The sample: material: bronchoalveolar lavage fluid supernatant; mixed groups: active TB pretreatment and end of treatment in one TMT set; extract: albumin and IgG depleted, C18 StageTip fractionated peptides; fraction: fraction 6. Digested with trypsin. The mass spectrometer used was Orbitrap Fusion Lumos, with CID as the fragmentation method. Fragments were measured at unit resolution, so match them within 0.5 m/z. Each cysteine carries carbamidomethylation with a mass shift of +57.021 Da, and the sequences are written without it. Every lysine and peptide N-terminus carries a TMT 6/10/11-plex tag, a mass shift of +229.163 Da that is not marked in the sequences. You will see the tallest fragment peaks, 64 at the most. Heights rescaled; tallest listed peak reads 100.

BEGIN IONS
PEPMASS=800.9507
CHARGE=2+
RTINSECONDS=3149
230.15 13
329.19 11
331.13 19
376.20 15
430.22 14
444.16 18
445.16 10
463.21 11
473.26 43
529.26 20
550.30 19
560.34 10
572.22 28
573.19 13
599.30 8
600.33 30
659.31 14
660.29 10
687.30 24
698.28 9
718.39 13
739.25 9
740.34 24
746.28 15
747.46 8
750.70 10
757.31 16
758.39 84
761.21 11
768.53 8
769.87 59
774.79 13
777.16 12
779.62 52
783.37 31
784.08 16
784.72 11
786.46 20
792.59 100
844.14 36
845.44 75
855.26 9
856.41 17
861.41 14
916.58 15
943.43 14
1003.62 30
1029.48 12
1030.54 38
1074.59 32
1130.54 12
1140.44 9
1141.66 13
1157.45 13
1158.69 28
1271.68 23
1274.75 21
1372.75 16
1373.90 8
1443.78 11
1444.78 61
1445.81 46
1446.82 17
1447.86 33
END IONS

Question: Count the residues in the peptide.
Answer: It has 11 residues.

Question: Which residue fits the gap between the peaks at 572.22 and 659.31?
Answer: The gap equals 87.09 and corresponds to serine (S), which has a residue mass of 87.03.

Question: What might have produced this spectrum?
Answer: TIQSSGTFSSK
Confidence: 99%
Runners-up: nothing close

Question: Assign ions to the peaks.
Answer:
y1 +K: 376.20
y2 +S: 463.21
y3 +S: 550.30
y6 +GTF: 855.26
y8 +SS: 1029.48
y9 +Q: 1157.45
b1 +T: 331.13
b2 +I: 444.16
b3 +Q: 572.22
b4 +S: 659.31
b5 +S: 746.28
y9-NH3: 1140.44
b6-NH3: 786.46
b3 13C: 573.19
b5 13C: 747.46

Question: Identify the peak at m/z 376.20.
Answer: Ion y1 is the peak at m/z 376.20: the last residue (K), charge 1+.